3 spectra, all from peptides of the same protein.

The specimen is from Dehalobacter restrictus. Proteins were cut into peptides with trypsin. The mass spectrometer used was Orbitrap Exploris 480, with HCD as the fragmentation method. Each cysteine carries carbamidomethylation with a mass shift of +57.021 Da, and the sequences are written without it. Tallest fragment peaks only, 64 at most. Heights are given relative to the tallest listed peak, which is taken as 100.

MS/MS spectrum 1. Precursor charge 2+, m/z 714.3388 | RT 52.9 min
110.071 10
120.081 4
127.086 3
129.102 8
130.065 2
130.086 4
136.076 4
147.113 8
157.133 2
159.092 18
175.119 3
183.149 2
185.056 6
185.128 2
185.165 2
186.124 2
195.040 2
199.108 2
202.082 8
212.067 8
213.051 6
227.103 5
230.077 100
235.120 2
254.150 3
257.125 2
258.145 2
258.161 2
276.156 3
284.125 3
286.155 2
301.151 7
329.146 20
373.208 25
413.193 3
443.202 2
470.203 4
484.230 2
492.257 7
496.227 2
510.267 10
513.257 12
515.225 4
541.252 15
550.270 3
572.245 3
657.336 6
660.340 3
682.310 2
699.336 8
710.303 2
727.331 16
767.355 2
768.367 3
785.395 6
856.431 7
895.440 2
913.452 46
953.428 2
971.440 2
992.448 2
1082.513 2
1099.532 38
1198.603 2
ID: DNVWGAQFHPEK, probability 99%
Fragment annotation: 110.07 immonium H; 120.08 immonium F; 129.10 y1-H2O; 130.09 y1-NH3; 147.11 y1; 159.09 immonium W; 199.11 PE-CO internal; 202.08 a2; 212.07 b2-H2O; 213.05 b2-NH3; 227.10 PE internal; 230.08 b2; 235.12 HP internal; 257.13 GAQ internal; 258.15 y2-H2O; 258.16 VW-CO internal; 276.16 y2; 286.16 VW internal; 301.15 a3; 329.15 b3; 373.21 y3; 413.19 QFH internal; 443.20 WGAQ internal; 484.23 AQFH internal; 492.26 y4-H2O; 510.27 y4; 515.23 b4; 550.27 y9++; 572.25 b5; 657.34 y5; 768.37 y6-NH3; 785.40 y6; 856.43 y7; 895.44 y8-H2O; 913.45 y8; 1082.51 y9-NH3; 1099.53 y9; 1198.60 y10

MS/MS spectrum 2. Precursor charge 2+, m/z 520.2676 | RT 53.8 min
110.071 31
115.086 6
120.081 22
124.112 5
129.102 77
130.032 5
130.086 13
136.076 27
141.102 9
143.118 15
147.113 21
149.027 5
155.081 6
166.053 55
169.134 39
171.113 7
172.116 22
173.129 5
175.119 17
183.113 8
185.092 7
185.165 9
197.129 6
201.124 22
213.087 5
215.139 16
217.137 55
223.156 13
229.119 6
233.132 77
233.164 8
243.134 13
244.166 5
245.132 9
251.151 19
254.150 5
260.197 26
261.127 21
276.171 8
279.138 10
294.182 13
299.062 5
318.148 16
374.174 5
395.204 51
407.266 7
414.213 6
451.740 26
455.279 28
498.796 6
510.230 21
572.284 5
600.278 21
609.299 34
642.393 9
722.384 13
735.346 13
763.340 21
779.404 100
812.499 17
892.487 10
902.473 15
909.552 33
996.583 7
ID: M(+15.99)IGIVDYGR, probability 99%
Fragment annotation: 136.08 immonium Y; 175.12 y1; 197.13 b2-CH4SO; 233.13 a2; 254.15 b3-CH4SO; 261.13 b2; 318.15 b3; 395.20 y3; 510.23 y4; 609.30 y5; 722.38 y6; 779.40 y7; 892.49 y8

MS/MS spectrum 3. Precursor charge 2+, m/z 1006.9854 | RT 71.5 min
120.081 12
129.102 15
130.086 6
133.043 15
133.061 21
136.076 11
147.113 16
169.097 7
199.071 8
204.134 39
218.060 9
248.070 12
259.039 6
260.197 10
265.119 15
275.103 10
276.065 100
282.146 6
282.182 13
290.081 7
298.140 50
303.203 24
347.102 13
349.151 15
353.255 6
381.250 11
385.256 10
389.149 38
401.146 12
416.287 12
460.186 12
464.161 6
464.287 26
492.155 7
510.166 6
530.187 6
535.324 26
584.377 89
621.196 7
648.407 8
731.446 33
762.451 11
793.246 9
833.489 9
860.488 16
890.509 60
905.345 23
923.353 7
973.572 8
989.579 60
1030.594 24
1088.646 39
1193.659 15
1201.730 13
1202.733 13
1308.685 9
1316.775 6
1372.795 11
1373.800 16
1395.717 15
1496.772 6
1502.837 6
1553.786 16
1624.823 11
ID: DCIAGTSDYGLEFPALVGK, probability 99%
Fragment annotation: 120.08 immonium F; 129.10 y1-H2O; 130.09 y1-NH3; 133.04 immonium C(cam); 136.08 immonium Y; 147.11 y1; 169.10 PA internal; 204.13 y2; 248.07 a2; 276.07 b2; 282.18 PAL internal; 303.20 y3; 381.25 PALV internal; 389.15 b3; 416.29 y4; 460.19 b4; 584.38 y6; 731.45 y7; 860.49 y8; 973.57 y9; 1030.59 y10; 1193.66 y11; 1308.69 y12; 1395.72 y13; 1496.77 y14; 1553.79 y15; 1624.82 y16
Probably mixed in: EYGCEGNLVVGANIAGFLK (2+), giving 260.20 y2; 464.29 y4; 510.17 b4; 535.32 y5; 648.41 y6; 762.45 y7; 833.49 y8; 890.51 y9; 923.35 b8; 989.58 y10; 1088.65 y11; 1201.73 y12; 1372.80 y14

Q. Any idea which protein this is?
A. Imidazole glycerol phosphate synthase subunit HisH (hisH, A0A857DJZ0).

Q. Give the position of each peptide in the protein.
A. MIGIVDYGR (1-9), DCIAGTSDYGLEFPALVGK (154-172), DNVWGAQFHPEK (173-184).

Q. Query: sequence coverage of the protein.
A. Sequence coverage is 20% (40 of 203 residues).